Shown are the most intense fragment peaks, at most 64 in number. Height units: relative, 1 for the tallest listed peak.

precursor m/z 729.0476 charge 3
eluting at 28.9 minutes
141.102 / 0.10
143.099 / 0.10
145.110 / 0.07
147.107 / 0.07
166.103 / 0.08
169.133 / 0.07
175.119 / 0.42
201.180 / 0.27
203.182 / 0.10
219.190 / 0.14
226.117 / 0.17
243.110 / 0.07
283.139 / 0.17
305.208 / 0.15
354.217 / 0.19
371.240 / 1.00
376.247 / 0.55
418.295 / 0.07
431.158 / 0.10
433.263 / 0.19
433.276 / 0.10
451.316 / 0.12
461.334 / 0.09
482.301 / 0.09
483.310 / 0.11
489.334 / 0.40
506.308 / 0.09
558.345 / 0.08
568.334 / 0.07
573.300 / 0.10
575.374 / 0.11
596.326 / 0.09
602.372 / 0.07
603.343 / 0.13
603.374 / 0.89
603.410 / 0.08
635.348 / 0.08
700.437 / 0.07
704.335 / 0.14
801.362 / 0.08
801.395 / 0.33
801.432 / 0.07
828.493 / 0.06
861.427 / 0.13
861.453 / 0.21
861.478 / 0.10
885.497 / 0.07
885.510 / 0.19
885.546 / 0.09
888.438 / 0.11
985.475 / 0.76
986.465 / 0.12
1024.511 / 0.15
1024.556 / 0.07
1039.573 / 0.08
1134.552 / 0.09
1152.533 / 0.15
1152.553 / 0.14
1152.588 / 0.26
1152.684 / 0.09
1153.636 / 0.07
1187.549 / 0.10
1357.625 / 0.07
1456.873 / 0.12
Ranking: {"[iTRAQ8plex]-AINPQGLSDPSPMSDPVR": 0.99}
Chemical formula: C86[13C]7H153N26[15N]O31S
Monoisotopic mass: 2184.1152 Da
Mass error: +2.7 ppm
Intensity explained: 56%
Protein: Roundabout guidance receptor 2 (ROBO2, A0ABI7WGW2)
Position in protein: 601-618
Taxon: Felis catus
Precursor neutral mass: 2184.121 Da
Stretches of unproven order: S8-D9, S14-D15, P16-V17
Fragment ions: 175.119 (y1+); 226.117 (internal PQ); 283.139 (internal PQG); 354.217 (y3-NH3+); 371.240 (y3+); 376.247 (b1+); 431.158 (internal PMSD); 461.334 (a2+); 489.334 (b2+); 573.300 (y5+); 575.374 (a3+); 603.374 (b3+); 700.437 (b4+); 704.335 (y6+); 801.395 (y7+); 828.493 (b5+); 885.510 (b6+); 888.438 (y8+); 985.475 (y9+); 1187.549 (y11+); 1357.625 (y13+)

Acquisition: The origin of the sample is Felis catus. Protease for the digest: trypsin. What were the spectra measured on? TripleTOF 5600.